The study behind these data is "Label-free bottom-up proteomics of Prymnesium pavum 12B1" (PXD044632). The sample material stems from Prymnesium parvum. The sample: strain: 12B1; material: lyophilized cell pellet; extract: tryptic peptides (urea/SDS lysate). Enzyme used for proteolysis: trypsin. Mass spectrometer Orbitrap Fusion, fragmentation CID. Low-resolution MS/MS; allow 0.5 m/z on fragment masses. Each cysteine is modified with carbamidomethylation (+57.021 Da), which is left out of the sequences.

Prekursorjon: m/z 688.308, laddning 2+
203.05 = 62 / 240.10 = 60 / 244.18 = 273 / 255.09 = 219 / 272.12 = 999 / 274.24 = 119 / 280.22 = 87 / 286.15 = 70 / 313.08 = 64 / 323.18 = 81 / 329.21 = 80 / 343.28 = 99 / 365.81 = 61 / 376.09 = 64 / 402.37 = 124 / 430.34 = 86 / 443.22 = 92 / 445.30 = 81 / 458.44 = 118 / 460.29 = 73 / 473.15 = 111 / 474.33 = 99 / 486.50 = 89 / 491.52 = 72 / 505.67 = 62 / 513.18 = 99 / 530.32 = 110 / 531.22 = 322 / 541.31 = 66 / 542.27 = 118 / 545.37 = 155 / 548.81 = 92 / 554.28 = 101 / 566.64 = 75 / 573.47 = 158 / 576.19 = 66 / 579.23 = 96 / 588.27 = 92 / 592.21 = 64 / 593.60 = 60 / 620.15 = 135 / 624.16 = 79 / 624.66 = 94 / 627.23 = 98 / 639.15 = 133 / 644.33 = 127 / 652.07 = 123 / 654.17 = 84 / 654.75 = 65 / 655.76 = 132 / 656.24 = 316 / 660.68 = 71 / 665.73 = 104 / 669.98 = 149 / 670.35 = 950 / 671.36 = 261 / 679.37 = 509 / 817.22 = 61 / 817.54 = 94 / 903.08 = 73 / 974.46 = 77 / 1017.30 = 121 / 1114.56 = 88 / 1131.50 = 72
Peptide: M[Oxidation]PNTVNDDAPTGK (prob. 0.99)
Modifications: oxidation on M1; Matched intensity: 25%; From protein: Non-specific serine/threonine protein kinase (AB1Y20_014301, A0AB34IFE2); Taxon: Prymnesium parvum; Order not shown by the fragments: M1-P2, N6-D7, P10-K13
Fragment assignments:
402.37  y4
473.15  y5
588.27  y6
817.22  y8
1017.30  y10
1131.50  y11
460.29  b4
903.08  b8
974.46  b9
443.22  b4-17
541.31  b5-18
542.27  b5-17
656.24  b6-17
531.22  a5
679.37  precursor-18^2+